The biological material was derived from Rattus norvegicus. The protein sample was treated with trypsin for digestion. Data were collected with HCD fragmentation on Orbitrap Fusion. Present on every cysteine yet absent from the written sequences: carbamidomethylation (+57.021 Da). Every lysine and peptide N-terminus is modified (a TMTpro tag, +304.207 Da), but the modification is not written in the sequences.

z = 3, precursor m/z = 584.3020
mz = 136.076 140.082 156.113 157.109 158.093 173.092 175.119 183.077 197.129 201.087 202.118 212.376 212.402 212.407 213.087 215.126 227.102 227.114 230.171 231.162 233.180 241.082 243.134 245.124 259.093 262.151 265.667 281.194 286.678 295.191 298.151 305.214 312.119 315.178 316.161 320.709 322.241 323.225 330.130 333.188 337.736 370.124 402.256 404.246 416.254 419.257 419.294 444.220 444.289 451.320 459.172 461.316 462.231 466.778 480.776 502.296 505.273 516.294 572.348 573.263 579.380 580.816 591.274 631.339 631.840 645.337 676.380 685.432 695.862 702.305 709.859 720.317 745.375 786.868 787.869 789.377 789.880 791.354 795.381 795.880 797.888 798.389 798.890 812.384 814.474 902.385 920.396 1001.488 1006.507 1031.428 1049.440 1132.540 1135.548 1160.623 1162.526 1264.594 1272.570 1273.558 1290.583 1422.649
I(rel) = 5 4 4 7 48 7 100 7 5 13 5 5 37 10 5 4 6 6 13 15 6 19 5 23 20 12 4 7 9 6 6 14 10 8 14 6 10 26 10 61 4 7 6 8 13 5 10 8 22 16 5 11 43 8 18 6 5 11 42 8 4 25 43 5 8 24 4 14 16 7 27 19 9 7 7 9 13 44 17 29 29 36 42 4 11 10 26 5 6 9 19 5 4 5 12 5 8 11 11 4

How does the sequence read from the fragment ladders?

The precursor at m/z 584.3020 with charge 3+ has a neutral mass of 1749.884 Da.

Take water plus a proton (19.018) as the start and read the y series from the C-terminus:
y1 175.119: +156.101 = R
y2 262.151: +87.032 = S
y3 333.188: +71.037 = A
y4 462.231: +129.043 = E
y5 591.274: +129.043 = E
y6 720.317: +129.043 = E
y7 791.354: +71.037 = A
y8 920.396: +129.042 = E
y9 1049.440: +129.044 = E
y10 1162.526: +113.086 = L/I
y11 1290.583: +128.057 = Q
From: last y ion; to: whole peptide (MH+); difference: 460.31 = R with the terminal +304.21

b-ion series, N-terminus onward, starting at 1.007 (a proton):
b1 461.316: +460.309 = R with the terminal +304.21
b? 1160.623: +699.307 = residues not identified by this step

The spectrum is assigned to RQLEEAEEEASR, calculated mass 1749.882 Da. These steps cannot tell L from I.

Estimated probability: 99%
Annotation:
175.119: y1
262.151: y2
333.188: y3
462.231: y4
591.274: y5
720.317: y6
791.354: y7
920.396: y8
1049.440: y9
1162.526: y10
1290.583: y11
461.316: b1
231.162: b1++
295.191: b2++
416.254: b4++
480.776: b5++
516.294: b6++
1160.623: b7
580.816: b7++
645.337: b8++
709.859: b9++
745.375: b10++
157.109: y1-H2O
158.093: y1-NH3
245.124: y2-NH3
315.178: y3-H2O
316.161: y3-NH3
444.220: y4-H2O
573.263: y5-H2O
702.305: y6-H2O
902.385: y8-H2O
1031.428: y9-H2O
1272.570: y11-H2O
1273.558: y11-NH3
572.348: b2-NH3
286.678: b2-NH3++
685.432: b3-NH3
814.474: b4-NH3
173.092: int EA-CO
183.077: int EA-H2O
201.087: int EA
241.082: int EE-H2O
243.134: int LE
259.093: int EE
312.119: int EEA-H2O
330.130: int EEA
459.172: int EEAE
305.214: cleaved tag